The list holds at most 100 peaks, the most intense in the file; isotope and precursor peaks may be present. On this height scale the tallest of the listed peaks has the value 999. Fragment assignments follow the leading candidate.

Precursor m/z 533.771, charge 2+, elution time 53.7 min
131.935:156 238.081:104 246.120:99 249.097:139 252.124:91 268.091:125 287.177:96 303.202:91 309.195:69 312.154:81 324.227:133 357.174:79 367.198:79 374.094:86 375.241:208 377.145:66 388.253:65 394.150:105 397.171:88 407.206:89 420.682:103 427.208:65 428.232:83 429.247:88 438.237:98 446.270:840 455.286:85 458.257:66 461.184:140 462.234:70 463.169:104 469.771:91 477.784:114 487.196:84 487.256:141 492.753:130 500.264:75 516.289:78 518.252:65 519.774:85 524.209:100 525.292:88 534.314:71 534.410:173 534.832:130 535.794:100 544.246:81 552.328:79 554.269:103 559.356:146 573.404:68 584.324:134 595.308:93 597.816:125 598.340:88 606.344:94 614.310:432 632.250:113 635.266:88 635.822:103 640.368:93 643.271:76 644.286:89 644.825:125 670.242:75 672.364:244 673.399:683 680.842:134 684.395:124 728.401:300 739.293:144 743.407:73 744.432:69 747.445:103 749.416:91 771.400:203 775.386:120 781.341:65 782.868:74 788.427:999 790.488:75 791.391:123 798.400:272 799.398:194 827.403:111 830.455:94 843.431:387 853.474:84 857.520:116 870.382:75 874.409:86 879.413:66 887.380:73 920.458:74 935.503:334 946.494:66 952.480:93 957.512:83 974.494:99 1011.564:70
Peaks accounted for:
375.241 → y3
377.145 → int FDN
394.150 → b3
429.247 → y4-NH3
446.270 → y4
559.356 → y5
673.399 → y6
771.400 → y7-NH3
788.427 → y7
874.409 → b8-H2O
935.503 → y8
Peptide call: MFDNIASLR
Conf.: very strong, 99%
Share of listed intensity explained: 28%
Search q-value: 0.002
Measured neutral mass: 1065.527 Da
Residues whose order the peaks leave open: S7-R9

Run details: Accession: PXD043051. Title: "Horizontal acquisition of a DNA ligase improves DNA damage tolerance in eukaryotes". In terms of species, the sample is from Adineta vaga. Recorded for this sample: material: whole animal soluble protein extract. Digestion protease: trypsin. Instrument used: timsTOF Pro.